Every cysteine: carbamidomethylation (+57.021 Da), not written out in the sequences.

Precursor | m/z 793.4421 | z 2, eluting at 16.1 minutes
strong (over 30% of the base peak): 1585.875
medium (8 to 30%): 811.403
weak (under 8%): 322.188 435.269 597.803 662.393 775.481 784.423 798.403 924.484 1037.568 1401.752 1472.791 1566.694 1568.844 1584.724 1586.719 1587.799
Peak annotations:
| m/z | ion |
|---|---|
| 1585.88 | precursor |
| 811.40 | y7 |
| 1401.75 | y12 |
| 775.48 | b7 |
| 662.39 | b6 |
| 1472.79 | y13 |
| 435.27 | b4 |
| 924.48 | y8 |
| 322.19 | b3 |
| 1037.57 | y9 |
Peptide call: IAHLNLLPQGQPER
Conf.: firm
Protein: 4Fe-4S ferredoxin iron-sulfur binding domain protein (Amuc_0984, B2UQS8)
Residues: 186-199
Species: Akkermansia muciniphila
Measured neutral mass: 1584.870 Da
Order not fixed by the main ion series: P8-R14

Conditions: Organism: Akkermansia muciniphila ATCC BAA-835. Sample details: strain: ATCC BAA-835; treatment: monoculture; medium: BHI base medium; material: cell pellet; time: 24 h. Digestion: trypsin. Acquisition instrument: timsTOF Pro.